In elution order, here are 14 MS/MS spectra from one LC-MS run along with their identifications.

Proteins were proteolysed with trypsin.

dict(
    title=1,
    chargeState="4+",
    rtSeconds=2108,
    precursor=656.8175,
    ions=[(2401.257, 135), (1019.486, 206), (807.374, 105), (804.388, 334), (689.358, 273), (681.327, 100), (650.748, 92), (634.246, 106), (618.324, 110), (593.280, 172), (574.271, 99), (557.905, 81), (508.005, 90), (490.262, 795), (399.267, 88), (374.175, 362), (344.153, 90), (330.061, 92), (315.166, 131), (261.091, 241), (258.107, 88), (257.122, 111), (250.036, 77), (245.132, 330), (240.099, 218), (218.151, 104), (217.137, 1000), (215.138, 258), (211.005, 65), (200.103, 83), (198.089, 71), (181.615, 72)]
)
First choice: LMEIAQQQHAQQQAGSADAQASNAK
Estimated probability: 0.90
Mods: none
Chemical formula: C106H174N36O40S
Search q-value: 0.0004
Ion assignments:
y2 218.151
y5 490.262
y6 618.324
y7 689.358
y8 804.388
y11 1019.486
b2 245.132
b3 374.175
y3-NH3 315.166
a2 217.137
int. AQ 200.103
int. ADA 258.107
int. ME 261.091

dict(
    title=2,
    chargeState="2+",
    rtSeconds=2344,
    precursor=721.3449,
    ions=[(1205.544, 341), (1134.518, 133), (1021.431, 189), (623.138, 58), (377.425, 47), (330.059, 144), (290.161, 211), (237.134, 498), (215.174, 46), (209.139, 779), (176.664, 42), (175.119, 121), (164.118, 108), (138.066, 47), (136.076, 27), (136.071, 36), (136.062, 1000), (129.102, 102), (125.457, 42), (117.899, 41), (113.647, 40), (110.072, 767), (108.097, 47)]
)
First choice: HVALSGEGWNTDR
Estimated probability: 0.90
Mods: none
Chemical formula: C61H92N20O21
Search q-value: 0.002
Ion assignments:
y1 175.119
y9 1021.431
y10 1134.518
y11 1205.544
b2 237.134
b3-H2O 290.161
a2 209.139
imm. H 110.072

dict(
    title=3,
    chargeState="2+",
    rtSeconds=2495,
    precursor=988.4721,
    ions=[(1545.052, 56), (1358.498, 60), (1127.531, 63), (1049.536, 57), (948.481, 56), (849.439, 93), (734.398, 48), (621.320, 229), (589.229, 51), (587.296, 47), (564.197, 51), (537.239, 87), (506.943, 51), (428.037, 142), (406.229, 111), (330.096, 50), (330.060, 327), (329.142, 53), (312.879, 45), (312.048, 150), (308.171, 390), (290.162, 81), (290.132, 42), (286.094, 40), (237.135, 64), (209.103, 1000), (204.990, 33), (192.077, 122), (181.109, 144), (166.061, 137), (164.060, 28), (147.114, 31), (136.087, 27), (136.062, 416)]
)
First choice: AHVNDYNVDVIDSQSATK
Estimated probability: 0.90
Mods: none
Chemical formula: C83H130N24O32
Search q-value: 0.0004
Ion assignments:
y1 147.114
y4 406.229
y6 621.320
y8 849.439
b2 209.103
b3 308.171
b5 537.239
b10 1127.531
b3-H2O 290.162
a2 181.109
int. HV 237.135

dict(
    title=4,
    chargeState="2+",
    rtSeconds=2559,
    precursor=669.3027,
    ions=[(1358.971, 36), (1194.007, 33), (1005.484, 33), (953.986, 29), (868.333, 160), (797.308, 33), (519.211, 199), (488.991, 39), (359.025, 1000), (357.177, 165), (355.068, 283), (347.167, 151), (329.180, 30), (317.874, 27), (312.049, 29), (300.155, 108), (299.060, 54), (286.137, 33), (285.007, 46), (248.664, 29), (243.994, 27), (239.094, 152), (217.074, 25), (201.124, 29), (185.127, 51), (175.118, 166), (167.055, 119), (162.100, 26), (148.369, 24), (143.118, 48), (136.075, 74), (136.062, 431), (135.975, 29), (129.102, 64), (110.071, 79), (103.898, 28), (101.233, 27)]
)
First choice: ADLGIAYDGDGDR
Estimated probability: 0.98
Mods: none
Chemical formula: C55H84N16O23
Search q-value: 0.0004
Ion assignments:
y1 175.118
y3 347.167
y5 519.211
y7 797.308
y8 868.333
b3 300.155
b4 357.177
a4 329.180
int. DLG 286.137
imm. Y 136.075

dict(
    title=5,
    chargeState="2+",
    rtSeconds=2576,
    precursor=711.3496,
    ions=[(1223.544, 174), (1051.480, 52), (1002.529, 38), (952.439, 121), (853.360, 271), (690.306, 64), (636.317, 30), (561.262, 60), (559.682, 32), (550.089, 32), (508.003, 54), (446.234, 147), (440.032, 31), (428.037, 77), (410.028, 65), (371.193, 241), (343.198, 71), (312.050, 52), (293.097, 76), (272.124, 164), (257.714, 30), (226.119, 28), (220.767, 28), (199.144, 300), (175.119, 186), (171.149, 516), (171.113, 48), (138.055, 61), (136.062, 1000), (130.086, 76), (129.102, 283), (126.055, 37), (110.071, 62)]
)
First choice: VVGDVVYEDAAER
Estimated probability: 0.99
Mods: none
Chemical formula: C61H96N16O23
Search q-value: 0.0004
Ion assignments:
y1 175.119
y4 446.234
y5 561.262
y6 690.306
y7 853.360
y8 952.439
y11 1223.544
b2 199.144
b4 371.193
a2 171.149
a4 343.198
int. VGD 272.124

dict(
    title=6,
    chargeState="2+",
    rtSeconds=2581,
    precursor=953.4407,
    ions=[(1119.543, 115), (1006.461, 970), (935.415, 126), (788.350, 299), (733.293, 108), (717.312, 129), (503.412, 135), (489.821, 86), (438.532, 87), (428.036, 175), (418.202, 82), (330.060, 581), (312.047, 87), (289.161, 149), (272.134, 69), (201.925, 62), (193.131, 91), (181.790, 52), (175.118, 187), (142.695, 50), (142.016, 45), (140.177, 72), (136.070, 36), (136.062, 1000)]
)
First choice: FAGTGESHIAFASPDENR
Estimated probability: 0.90
Mods: none
Chemical formula: C82H120N24O29
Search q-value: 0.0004
Ion assignments:
y1 175.118
y2 289.161
y3 418.202
y6 717.312
y7 788.350
y8 935.415
y9 1006.461
y10 1119.543
y2-NH3 272.134

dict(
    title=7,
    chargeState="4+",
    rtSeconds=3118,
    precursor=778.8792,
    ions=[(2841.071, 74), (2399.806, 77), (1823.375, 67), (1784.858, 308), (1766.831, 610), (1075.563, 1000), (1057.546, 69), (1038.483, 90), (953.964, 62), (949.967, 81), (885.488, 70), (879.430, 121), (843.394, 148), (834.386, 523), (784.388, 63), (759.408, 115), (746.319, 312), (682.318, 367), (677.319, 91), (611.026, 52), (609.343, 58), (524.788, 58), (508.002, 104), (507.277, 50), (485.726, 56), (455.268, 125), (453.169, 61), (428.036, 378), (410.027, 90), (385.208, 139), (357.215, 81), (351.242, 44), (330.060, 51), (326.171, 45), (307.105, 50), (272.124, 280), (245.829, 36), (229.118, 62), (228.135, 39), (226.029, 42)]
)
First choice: RANLPGYLGNC[Carbamidomethyl]HSSGTVILDQLGEEHM[Oxidation]K
Estimated probability: 0.90
Mods: carbamidomethylation on C11 and oxidation on M27
Chemical formula: C131H210N40O44S2
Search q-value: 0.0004
Ion assignments:
y6 746.319
b4 455.268
b4^2+ 228.135
b6 609.343
b8 885.488
b12^2+ 677.319
b16^2+ 843.394
b17 1784.858
y8-NH3^2+ 485.726
y9-CH4SO 1038.483
y14-H2O^2+ 784.388
b16-H2O^2+ 834.386
b17-H2O 1766.831
int. GEEH 453.169

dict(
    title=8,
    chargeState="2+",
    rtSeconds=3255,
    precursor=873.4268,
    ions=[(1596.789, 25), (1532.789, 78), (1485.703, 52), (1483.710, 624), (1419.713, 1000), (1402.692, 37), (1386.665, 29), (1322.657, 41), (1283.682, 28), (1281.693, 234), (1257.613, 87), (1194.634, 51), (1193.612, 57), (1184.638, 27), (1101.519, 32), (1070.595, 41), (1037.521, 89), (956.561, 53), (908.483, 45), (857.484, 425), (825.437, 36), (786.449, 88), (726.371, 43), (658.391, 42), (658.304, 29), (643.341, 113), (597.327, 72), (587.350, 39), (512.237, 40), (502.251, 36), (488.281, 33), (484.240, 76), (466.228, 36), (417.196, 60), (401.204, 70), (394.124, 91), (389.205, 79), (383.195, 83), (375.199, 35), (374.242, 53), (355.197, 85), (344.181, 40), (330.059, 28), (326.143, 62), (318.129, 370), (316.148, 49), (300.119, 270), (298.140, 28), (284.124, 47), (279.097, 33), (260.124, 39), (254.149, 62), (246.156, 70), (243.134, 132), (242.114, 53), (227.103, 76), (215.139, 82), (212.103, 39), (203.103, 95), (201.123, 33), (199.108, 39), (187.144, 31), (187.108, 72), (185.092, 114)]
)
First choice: YDDAPNNVAQAVIEAR
Estimated probability: 0.99
Mods: none
Chemical formula: C74H116N22O27
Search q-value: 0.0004
Ion assignments:
y2 246.156
y3 375.199
y4 488.281
y5 587.350
y6 658.391
y7 786.449
y8 857.484
y9 956.561
y10 1070.595
y11 1184.638
y12 1281.693
b2 279.097
b3 394.124

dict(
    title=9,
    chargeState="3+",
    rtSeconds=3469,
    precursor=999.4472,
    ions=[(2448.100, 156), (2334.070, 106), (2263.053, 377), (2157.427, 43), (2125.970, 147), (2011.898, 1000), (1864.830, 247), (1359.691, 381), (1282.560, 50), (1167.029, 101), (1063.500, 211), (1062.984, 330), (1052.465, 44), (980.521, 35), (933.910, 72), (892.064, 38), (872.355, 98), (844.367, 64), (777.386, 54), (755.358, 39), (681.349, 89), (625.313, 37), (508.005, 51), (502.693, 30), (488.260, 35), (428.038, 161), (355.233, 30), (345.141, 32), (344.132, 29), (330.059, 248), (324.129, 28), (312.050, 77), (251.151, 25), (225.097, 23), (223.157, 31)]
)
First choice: GFTQDDAHIFC[Carbamidomethyl]TEDQVRDEVNAC[Carbamidomethyl]IR
Estimated probability: 0.90
Mods: carbamidomethylation on C11 and carbamidomethylation on C23
Chemical formula: C124H190N38O45S2
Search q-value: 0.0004
Ion assignments:
y11 1359.691
y15 1864.830
y16 2011.898
y17^2+ 1062.984
y19^2+ 1167.029
y20 2448.100
b8 872.355
int. HI-CO 223.157
int. HI 251.151
int. DAH 324.129
int. TQD 345.141

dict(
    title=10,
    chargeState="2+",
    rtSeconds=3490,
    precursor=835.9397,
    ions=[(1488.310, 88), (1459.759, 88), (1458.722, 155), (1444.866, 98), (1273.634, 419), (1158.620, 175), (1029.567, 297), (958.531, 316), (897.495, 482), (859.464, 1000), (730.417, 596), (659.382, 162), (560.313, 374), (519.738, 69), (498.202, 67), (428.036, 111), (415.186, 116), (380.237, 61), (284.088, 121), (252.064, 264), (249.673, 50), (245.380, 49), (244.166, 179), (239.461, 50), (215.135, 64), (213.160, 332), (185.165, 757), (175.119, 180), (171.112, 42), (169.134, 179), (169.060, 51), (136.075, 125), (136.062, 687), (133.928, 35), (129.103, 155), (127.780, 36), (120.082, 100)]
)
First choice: VIGQDEAVEAVSNAIR
Estimated probability: 0.99
Mods: none
Chemical formula: C70H119N21O26
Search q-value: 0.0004
Ion assignments:
y1 175.119
y5 560.313
y6 659.382
y7 730.417
y8 859.464
y9 958.531
y10 1029.567
y11 1158.620
y12 1273.634
y14 1458.722
b2 213.160
a2 185.165
int. IG 171.112
int. DEAV 415.186

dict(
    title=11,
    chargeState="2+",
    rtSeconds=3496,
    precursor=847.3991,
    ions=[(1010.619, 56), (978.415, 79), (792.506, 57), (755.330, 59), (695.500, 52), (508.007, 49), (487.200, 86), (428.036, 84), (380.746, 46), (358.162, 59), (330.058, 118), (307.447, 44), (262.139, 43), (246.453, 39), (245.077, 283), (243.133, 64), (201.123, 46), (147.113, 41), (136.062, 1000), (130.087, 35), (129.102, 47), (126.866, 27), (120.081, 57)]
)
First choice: DELELVQGASNEFDK
Estimated probability: 0.90
Mods: none
Chemical formula: C72H112N18O29
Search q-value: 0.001
Ion assignments:
y1 147.113
y2 262.139
b2 245.077
b3 358.162
b4 487.200
y1-H2O 129.102
y1-NH3 130.087
y9-NH3 978.415
imm. F 120.081

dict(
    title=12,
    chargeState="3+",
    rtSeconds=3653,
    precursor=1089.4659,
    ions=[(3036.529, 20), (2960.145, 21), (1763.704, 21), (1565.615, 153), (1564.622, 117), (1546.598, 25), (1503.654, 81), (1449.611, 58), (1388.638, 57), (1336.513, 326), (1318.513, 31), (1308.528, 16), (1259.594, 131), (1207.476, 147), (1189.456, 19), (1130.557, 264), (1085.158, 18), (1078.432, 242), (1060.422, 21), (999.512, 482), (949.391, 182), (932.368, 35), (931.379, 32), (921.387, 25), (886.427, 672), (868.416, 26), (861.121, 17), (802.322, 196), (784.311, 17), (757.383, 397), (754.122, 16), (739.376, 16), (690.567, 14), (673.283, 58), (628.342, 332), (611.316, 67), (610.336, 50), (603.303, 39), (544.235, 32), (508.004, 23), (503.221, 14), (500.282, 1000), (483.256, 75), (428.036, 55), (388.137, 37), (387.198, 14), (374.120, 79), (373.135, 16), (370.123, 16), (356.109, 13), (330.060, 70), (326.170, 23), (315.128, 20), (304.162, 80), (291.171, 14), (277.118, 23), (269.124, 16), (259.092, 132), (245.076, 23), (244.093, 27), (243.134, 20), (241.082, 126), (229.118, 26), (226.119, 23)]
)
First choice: EREEEEFEEELDAQDEEMLEEQPVER
Estimated probability: 0.99
Mods: none
Chemical formula: C134H204N34O59S
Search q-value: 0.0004
Ion assignments:
y2 304.162
y4 500.282
y5 628.342
y6 757.383
y7 886.427
y8 999.512
y9 1130.557
y10 1259.594
y11 1388.638
y12 1503.654
b4 544.235
b5 673.283
b6 802.322
b7 949.391
b8 1078.432
b9 1207.476
b10 1336.513
b11 1449.611
b12 1564.622
y4-NH3 483.256
y5-H2O 610.336
y5-NH3 611.316
y6-H2O 739.376
y7-H2O 868.416
b2-NH3 269.124
b6-H2O 784.311
b7-H2O 931.379
b7-NH3 932.368
b8-H2O 1060.422
b9-H2O 1189.456
b10-H2O 1318.513
a3 387.198
a10 1308.528
int. QP 226.119
int. LD 229.118
int. EE-H2O 241.082
int. EL 243.134
int. QD 244.093
int. DE 245.076
int. EE 259.092
int. EF 277.118
int. DAQ 315.128
int. PVE 326.170
int. DEE-H2O 356.109
int. EEE-H2O 370.123
int. QDE 373.135
int. DEE 374.120
int. EEE 388.137
int. EEML 503.221
b12 isotope 1565.615

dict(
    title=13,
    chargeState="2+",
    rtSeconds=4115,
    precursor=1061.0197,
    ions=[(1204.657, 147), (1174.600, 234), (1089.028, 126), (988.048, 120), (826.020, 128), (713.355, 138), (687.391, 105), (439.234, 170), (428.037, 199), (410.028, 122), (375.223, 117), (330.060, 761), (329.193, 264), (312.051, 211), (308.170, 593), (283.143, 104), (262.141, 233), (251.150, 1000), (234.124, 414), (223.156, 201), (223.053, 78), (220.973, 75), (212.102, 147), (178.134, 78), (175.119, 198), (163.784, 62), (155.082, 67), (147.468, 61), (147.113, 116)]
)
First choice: LHGWFYDIETGDIQALDK
Estimated probability: 0.90
Mods: none
Chemical formula: C98H141N23O30
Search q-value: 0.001
Ion assignments:
y1 147.113
y2 262.141
y3 375.223
y6 687.391
b2 251.150
b3 308.170
a2 223.156

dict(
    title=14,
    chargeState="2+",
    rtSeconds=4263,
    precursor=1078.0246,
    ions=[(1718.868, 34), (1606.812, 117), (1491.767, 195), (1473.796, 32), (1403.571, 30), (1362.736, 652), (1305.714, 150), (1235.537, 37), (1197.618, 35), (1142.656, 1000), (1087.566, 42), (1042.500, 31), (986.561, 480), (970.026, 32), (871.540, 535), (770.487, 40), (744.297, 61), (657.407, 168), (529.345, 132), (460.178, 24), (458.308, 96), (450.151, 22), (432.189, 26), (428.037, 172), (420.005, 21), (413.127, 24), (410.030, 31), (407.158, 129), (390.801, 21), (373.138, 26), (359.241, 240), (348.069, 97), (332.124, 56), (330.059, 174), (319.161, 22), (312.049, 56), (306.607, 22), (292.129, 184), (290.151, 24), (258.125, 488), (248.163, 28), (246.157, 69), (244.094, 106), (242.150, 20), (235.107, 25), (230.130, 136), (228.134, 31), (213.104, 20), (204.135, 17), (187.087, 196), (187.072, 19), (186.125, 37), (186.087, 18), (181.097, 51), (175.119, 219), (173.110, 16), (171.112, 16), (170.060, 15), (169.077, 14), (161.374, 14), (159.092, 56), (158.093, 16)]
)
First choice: AWYQDEGYGVDTIQAVLAR
Estimated probability: 0.99
Mods: none
Chemical formula: C97H143N25O31
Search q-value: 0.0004
Ion assignments:
y1 175.119
y2 246.157
y3 359.241
y4 458.308
y5 529.345
y6 657.407
y7 770.487
y8 871.540
y9 986.561
y11 1142.656
y12 1305.714
y13 1362.736
y14 1491.767
y15 1606.812
y18^2+ 1042.500
b2 258.125
y1-NH3 158.093
a2 230.130
int. AV 171.112
int. EG 187.072
int. IQ 242.150
int. QD 244.094
int. YQ 292.129
int. QDE 373.138
int. YQD 407.158
imm. W 159.092